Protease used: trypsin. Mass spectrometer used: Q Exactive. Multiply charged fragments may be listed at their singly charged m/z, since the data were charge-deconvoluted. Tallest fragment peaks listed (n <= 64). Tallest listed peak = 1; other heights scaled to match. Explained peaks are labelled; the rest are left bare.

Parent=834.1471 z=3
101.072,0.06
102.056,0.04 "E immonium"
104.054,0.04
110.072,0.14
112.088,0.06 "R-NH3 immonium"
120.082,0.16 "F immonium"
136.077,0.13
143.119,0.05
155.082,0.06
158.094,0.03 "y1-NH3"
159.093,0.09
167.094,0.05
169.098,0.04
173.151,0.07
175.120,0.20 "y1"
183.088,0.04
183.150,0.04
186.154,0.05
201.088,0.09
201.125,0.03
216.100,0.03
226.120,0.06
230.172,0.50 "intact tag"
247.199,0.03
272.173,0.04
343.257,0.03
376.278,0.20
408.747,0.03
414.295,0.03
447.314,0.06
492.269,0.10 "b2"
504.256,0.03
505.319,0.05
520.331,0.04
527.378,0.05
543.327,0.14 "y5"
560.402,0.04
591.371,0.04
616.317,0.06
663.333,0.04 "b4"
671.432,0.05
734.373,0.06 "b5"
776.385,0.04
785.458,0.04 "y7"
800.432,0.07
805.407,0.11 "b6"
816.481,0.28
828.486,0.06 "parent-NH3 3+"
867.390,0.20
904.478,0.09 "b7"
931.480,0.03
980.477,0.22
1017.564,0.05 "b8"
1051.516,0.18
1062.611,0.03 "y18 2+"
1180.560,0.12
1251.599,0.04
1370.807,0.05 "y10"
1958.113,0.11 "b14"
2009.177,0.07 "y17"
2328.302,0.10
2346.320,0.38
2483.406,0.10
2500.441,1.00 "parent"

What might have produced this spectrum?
{"(tmt)-FDGNAAVLLNNK(tmt)LEPIGTR": "99%"}

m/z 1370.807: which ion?
That peak, m/z 1370.807, is y10: the last 10 residues (NNKLEPIGTR), charge 1+.